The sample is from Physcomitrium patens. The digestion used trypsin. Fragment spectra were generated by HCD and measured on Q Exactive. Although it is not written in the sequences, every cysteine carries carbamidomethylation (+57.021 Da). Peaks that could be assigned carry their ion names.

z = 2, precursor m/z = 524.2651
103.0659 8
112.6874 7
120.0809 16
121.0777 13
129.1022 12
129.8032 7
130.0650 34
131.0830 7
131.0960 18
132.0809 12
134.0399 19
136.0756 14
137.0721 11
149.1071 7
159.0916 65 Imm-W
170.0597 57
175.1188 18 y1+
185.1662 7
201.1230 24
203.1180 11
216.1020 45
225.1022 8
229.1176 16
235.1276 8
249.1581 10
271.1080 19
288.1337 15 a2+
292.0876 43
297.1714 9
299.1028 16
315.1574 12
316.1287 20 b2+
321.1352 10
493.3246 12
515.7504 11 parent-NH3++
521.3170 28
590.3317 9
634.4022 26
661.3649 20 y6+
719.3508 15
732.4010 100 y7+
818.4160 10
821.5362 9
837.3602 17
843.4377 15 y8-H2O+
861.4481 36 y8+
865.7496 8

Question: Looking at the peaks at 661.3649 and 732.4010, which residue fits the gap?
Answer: Gap of 71.0361 observed, consistent with residue mass 71.0371 for alanine (A).

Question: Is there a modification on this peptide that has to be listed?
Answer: No, none.

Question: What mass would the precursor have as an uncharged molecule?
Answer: Evaluating 2 × (m/z − 1.00728) gives 1046.516 Da.

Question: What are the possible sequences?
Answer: WEAGQTLSR, secure, 98%

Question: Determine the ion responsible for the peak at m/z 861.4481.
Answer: You are looking at y8+ at m/z 861.4481, which corresponds to the last 8 residues (EAGQTLSR), charge 1+.

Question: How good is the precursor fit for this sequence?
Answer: The m/z calculates to 524.2645, so the error is +1.1 ppm.